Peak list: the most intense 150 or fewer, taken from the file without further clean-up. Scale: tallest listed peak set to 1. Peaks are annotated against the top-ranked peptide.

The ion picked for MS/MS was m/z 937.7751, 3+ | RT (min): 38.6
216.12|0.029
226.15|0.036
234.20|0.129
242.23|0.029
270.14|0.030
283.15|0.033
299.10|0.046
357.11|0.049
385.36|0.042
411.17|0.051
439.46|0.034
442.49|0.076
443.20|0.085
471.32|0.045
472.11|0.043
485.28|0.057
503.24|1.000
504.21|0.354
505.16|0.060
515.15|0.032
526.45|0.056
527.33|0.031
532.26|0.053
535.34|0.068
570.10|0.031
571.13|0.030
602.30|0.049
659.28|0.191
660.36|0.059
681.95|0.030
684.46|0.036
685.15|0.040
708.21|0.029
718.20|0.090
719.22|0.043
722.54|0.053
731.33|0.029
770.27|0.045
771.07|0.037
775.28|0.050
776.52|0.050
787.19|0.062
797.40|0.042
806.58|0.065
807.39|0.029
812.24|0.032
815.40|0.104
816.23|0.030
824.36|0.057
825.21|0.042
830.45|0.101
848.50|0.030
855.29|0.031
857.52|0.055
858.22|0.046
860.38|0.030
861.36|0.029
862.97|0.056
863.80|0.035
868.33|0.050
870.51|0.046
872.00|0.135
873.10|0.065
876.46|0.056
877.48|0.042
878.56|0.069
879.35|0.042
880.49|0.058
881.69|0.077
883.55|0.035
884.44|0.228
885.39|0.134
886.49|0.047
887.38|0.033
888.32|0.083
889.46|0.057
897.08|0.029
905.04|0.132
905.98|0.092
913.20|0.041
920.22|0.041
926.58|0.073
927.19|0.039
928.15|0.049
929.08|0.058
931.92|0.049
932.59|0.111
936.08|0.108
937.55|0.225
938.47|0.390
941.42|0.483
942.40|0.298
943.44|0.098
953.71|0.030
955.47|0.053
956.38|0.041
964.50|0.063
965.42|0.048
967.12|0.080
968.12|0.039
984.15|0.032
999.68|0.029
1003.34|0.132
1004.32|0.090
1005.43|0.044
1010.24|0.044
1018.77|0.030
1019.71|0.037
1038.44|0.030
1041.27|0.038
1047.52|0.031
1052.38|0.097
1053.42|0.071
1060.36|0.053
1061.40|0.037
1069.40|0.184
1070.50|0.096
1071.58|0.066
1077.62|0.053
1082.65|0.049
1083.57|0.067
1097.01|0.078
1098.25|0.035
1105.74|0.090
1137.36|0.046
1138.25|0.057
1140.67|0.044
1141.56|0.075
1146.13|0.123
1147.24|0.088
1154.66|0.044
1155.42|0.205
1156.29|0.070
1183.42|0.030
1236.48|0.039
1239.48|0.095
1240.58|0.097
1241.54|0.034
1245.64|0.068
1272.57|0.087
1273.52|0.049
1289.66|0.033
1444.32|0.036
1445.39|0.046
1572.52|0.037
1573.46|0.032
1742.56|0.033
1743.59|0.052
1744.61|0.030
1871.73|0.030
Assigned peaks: none
Proposed sequence: no reliable match
Precursor neutral mass: 2810.303 Da

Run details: Taxonomy: Sus scrofa domesticus. Porcine articular cartilage explants were injured (cut) or left uninjured and cultured to study how damaged cartilage surfaces integrate. Newly synthesized proteins were labelled by pulsed SILAC (heavy arginine and lysine for 7 days after a light pre-culture) and the integration tissue was analysed by proteomics. Experimental condition: material: articular cartilage explant; medium: SILAC DMEM with 10% dialyzed FBS, heavy arginine and lysine. Digestion was done with trypsin. The spectra come from Orbitrap Fusion Lumos, and fragmentation was by HCD. Fragment m/z values are accurate only to about 0.5.